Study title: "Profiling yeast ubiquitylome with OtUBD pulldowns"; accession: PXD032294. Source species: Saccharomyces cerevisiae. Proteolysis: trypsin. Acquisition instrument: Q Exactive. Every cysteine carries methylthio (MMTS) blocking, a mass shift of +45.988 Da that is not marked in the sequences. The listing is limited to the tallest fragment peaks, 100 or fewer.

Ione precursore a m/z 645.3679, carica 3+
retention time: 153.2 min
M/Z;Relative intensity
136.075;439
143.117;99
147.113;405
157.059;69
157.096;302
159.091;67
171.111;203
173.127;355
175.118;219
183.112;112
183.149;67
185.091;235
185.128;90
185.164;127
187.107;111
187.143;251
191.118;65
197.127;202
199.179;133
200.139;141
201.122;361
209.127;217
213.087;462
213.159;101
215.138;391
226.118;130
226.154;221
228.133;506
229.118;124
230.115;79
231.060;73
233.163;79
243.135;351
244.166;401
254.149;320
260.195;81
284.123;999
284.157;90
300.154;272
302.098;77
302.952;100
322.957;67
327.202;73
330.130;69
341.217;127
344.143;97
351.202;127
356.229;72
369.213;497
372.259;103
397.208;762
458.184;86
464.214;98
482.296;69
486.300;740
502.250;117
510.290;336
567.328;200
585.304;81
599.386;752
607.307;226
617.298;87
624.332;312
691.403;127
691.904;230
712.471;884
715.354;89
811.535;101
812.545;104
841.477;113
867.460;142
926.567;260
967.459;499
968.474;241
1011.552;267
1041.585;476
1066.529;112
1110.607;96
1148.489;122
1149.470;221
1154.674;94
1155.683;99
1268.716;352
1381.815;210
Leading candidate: GVPDAIINLDDVLINKPK, 99%
Molecular formula: C87H148N22O27
Precursor mass error: -3.4 ppm
Matched intensity: 47%
Bonds covered: 14 of 17
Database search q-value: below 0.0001
Neutral mass: 1933.082 Da
Order not shown by the fragments: G1-V2, D4-I6
Assignments: 147.11: y1; 157.10: b2; 226.15: a3; 244.17: y2; 254.15: b3; 284.12: int PDA; 300.15: int DAI; 330.13: int DDV; 341.22: int IIN; 344.14: int LDD; 356.23: int INK; 372.26: y3; 397.21: int PDAI; 458.18: int NLDD; 486.30: y4; 510.29: int PDAII; 599.39: y5; 624.33: int PDAIIN; 691.40: y12++; 712.47: y6; 811.54: y7; 812.55: y7 isotope; 926.57: y8; 1041.59: y9; 1154.67: y10; 1155.68: y10 isotope; 1268.72: y11